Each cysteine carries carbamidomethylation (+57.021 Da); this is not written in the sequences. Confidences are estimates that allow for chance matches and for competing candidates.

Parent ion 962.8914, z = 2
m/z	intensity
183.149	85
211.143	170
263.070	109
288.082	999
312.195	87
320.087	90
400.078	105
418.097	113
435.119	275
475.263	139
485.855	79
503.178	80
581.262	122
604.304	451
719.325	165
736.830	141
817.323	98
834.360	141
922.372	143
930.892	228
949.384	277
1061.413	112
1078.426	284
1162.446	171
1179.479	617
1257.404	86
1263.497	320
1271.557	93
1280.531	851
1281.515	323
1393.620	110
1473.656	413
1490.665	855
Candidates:
#1 DGDM[Oxidation]PLTTEDDDERVSN | near certain, 99%
Modifications: oxidation on M4; Formula: C74H117N21O37S; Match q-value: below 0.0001; From protein: Transcriptional regulator (ScpB/YpuH-like) (Rmet_2035, Q1LLR2); Protein positions: 286-302; Protein's organism: Cupriavidus metallidurans; Residues the ladder does not order: D1-D3, R14-N17
Fragment assignments: b3 = 288.082, y13 = 1490.665, y11 = 1280.531, y10 = 1179.479, y5 = 604.304, y13-NH3 = 1473.656, y11-NH3 = 1263.497, y9 = 1078.426, y8 = 949.384, b4 = 435.119, prec-CH4SO(2+) = 930.892, y10-NH3 = 1162.446, internal PL = 211.143, y6 = 719.325, y7 = 834.360, y13-H2O(2+) = 736.830, y4 = 475.263, b6-CH4SO = 581.262, y9-NH3 = 1061.413, y12 = 1393.620, internal DM[Oxidation] = 263.070, y7-NH3 = 817.323, internal PLT = 312.195, internal PL-CO = 183.149

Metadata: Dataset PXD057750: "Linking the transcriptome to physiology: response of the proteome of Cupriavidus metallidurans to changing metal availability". In terms of species, the sample is from Cupriavidus metallidurans CH34. Conditions of this sample: medium: Tris-buffered mineral salt medium with sodium gluconate. The protease used was trypsin. MS instrument: Orbitrap Exploris 480 | fragmentation: HCD.